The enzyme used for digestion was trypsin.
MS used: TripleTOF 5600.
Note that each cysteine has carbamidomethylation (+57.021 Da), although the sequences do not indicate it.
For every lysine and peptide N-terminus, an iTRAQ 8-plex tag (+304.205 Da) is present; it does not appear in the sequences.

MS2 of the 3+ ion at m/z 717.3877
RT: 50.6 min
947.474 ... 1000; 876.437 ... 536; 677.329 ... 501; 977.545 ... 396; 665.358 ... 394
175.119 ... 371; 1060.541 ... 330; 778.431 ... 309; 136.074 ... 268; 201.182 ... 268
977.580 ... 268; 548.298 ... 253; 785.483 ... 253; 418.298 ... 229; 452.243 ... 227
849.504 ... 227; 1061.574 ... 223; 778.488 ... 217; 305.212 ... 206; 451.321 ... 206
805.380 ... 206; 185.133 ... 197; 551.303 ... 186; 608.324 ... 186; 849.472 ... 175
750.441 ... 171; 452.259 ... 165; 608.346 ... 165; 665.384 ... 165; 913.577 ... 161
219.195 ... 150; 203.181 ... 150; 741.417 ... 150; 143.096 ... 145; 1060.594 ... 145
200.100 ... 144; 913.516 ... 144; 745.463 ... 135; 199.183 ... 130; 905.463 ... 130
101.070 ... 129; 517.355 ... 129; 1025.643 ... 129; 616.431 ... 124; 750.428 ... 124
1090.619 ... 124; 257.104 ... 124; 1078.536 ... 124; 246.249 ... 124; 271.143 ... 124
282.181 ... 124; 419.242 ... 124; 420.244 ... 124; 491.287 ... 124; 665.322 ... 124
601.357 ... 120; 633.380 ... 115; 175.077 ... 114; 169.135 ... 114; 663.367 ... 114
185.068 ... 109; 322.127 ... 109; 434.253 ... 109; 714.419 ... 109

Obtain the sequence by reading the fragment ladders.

Precursor m/z 717.3877, charge 3+, neutral mass 2149.141 Da.

Reading from the C-terminal end, the y series starts at water plus a proton (19.018):
y1 175.119: +156.101 = R
y3 419.242: +244.123 = possibly F + P, or L/I + M
y5 677.329: +258.087 = a mass that would fit E + E
y6 805.380: +128.051 = Q
y7 876.437: +71.057 = A
y8 947.474: +71.037 = A
y9 1060.541: +113.067 = L/I
How far from the last y ion to MH+? 1089.61 = a gap, left open

With a proton (1.007) as the starting point, the b ladder from the N-terminus reads:
b1 452.243: +451.236 = M(+15.99) with the terminal +304.21
b? 608.346: +156.103 = possibly R, or G + V
b? 665.358: +57.012 = G
b? 778.431: +113.073 = L/I
b? 849.472: +71.041 = A
b? 977.545: +128.073 = Q
b? 1090.619: +113.074 = L/I

What the steps support is M(+15.99)[156.103]GLAQLLAAQ[258.087][244.123]R; they leave the rest open. L is written for L/I.

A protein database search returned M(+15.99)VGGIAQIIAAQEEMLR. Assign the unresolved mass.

156.103 = VG (calculated 156.090)
258.087 = EE (calculated 258.085)
244.123 = ML (calculated 244.125)
Peptide mass: 2149.154 Da (calculated).

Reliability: 99%
Matched peaks: 101.070 Imm-Q; 175.119 y1; 305.212 intact tag; 419.242 y3; 452.243 b1; 601.357 b4-CH4SO; 608.346 b3; 665.358 b4; 677.329 y5; 750.441 a5; 778.431 b5; 785.483 b6-CH4SO; 805.380 y6; 849.472 b6; 876.437 y7; 947.474 y8; 977.545 b7; 1060.541 y9; 1090.619 b8